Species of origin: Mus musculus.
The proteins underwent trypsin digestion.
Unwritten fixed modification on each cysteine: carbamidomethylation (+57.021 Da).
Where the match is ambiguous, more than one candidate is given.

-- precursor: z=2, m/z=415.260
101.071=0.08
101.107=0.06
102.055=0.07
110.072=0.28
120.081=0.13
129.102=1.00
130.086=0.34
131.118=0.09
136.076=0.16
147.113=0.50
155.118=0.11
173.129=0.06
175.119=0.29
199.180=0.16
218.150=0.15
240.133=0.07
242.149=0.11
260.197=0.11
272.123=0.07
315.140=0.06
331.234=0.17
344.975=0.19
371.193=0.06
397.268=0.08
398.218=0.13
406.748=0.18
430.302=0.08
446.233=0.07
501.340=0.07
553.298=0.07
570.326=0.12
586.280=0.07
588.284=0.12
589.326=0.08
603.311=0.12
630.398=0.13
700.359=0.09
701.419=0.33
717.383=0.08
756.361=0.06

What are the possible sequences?
KAEAVALK
Confidence: 99%

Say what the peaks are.
101.107 -> a1, 102.055 -> E immonium, 129.102 -> y1-H2O, 130.086 -> y1-NH3, 147.113 -> y1, 242.149 -> internal-AVA, 260.197 -> y2, 272.123 -> internal-AEA, 331.234 -> y3, 371.193 -> internal-AEAV, 406.748 -> precursor-NH3++, 430.302 -> y4, 501.340 -> y5, 553.298 -> b6-NH3, 570.326 -> b6, 701.419 -> y7